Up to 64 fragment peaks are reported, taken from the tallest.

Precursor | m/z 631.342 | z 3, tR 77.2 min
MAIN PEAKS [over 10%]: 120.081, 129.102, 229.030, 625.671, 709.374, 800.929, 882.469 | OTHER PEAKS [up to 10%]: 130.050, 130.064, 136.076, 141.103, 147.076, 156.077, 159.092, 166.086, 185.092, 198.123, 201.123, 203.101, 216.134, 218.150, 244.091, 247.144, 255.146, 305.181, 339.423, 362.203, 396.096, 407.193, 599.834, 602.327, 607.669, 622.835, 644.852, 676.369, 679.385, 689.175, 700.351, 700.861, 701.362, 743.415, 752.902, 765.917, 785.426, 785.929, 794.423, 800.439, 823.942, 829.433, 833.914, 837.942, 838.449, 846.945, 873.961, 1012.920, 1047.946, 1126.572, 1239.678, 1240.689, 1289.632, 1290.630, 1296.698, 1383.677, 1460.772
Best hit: KYN[Deamidated]QLLRIEEELGSKA
Certainty: secure, 98%
Alternative assignments: nothing close
Intensity explained: 37% | From protein: Alpha-enolase (ENO1, P06733) | Residues: 406-421
Interpreted peaks:
y2	218.150
y3	305.181
y4	362.203
y11++	622.835
y12++	679.385
y13++	743.415
y14++	800.929
y15++	882.469
b3	407.193
b10++	644.852
b11++	709.374
b12++	765.917
b13++	794.423
b14++	837.942
y2-NH3	201.123
y15-NH3++	873.961
b11-H2O++	700.351
b11-NH3++	700.861
b13-H2O++	785.426
b14-NH3++	829.433
parent-NH3+++	625.671
Imm-Y	136.076
b11-NH3++ M+1	701.362
b14++ M+1	838.449

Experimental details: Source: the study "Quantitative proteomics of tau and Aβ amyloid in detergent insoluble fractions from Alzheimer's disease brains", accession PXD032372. This sample is of Homo sapiens origin. Recorded for this sample: material: frontal cortex; clinical group: Alzheimer's disease. Proteins were subjected to digestion with Lys-N. Data were collected with HCD fragmentation on Orbitrap Eclipse.